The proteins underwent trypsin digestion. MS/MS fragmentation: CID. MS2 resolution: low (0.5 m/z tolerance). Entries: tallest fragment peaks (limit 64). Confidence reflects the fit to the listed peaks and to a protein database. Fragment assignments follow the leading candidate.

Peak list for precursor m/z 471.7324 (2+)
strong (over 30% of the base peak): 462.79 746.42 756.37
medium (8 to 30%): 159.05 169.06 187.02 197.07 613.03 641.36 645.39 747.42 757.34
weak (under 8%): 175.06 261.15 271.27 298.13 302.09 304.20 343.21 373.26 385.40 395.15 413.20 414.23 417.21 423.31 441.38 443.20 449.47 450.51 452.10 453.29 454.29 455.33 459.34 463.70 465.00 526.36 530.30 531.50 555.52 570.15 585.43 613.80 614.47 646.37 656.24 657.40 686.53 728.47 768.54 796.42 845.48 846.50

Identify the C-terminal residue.
K (lysine).

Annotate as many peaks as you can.
y3 423.31
y4 570.15
y5 641.36
y6 756.37
b2 187.02
b3 302.09
b4 373.26
b7 796.42
b2-H2O 169.06
a2 159.05
precursor-H2O^2 462.79
y6 13C 757.34

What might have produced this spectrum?
SVDAFFEK - 95%